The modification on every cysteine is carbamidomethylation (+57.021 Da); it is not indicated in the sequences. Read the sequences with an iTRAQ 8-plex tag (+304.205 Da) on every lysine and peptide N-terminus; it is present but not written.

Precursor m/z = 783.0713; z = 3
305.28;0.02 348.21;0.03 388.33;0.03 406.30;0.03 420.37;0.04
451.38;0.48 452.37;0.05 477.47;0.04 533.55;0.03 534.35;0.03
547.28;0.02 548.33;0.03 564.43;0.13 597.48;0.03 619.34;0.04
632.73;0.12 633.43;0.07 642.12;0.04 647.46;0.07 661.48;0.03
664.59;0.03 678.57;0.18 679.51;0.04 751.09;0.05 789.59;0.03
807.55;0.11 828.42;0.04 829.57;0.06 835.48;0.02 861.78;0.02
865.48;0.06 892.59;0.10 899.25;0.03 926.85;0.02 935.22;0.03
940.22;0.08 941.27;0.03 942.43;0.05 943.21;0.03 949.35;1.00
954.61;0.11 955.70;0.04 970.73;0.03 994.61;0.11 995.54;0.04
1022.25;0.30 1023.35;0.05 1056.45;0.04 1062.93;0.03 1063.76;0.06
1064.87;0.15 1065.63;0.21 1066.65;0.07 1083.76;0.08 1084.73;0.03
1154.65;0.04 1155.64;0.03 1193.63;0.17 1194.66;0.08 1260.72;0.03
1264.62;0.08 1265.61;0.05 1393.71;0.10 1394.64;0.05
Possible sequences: {"TQLW[Dioxidation]EAQAEM[Oxidation]ENIK": 0.90}
PTMs: dioxidation on W4 and oxidation on M10
Calculated monoisotopic mass: 2346.1987 Da
Backbone bonds with an ion: 13 of 13
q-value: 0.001
From protein: Rab GTPase-binding effector protein 1 (Rabep1, O35550)
Location: 76-89
Stretches of unproven order: none
Fragment assignments:
305.28;0.02[?] 348.21;0.03[?] 388.33;0.03[?] 406.30;0.03[b1] 420.37;0.04[?]
451.38;0.48[y1] 452.37;0.05[y1 isotope] 477.47;0.04[?] 533.55;0.03[?] 534.35;0.03[b2]
547.28;0.02[?] 548.33;0.03[?] 564.43;0.13[y2] 597.48;0.03[b7 2+] 619.34;0.04[?]
632.73;0.12[b8 2+ or y8-H2O 2+] 633.43;0.07[?] 642.12;0.04[y8 2+] 647.46;0.07[b3] 661.48;0.03[y3-NH3]
664.59;0.03[?] 678.57;0.18[y3] 679.51;0.04[y3 isotope] 751.09;0.05[?] 789.59;0.03[y4-H2O]
807.55;0.11[y4] 828.42;0.04[?] 829.57;0.06[?] 835.48;0.02[b11 2+] 861.78;0.02[?]
865.48;0.06[b4] 892.59;0.10[b12 2+] 899.25;0.03[?] 926.85;0.02[?] 935.22;0.03[?]
940.22;0.08[?] 941.27;0.03[?] 942.43;0.05[?] 943.21;0.03[?] 949.35;1.00[b13 2+]
954.61;0.11[y5] 955.70;0.04[y5 isotope] 970.73;0.03[?] 994.61;0.11[b5] 995.54;0.04[b5 isotope]
1022.25;0.30[?] 1023.35;0.05[?] 1056.45;0.04[?] 1062.93;0.03[?] 1063.76;0.06[?]
1064.87;0.15[?] 1065.63;0.21[b6] 1066.65;0.07[?] 1083.76;0.08[y6] 1084.73;0.03[y6 isotope]
1154.65;0.04[y7] 1155.64;0.03[y7 isotope] 1193.63;0.17[b7] 1194.66;0.08[b7 isotope] 1260.72;0.03[?]
1264.62;0.08[b8] 1265.61;0.05[b8 isotope] 1393.71;0.10[b9] 1394.64;0.05[b9 isotope]

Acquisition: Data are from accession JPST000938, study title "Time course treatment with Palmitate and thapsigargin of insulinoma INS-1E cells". Sample species: Rattus rattus. Protease: trypsin. Fragmentation: CID; instrument: LTQ Orbitrap Velos. Fragment tolerance: 0.5 m/z.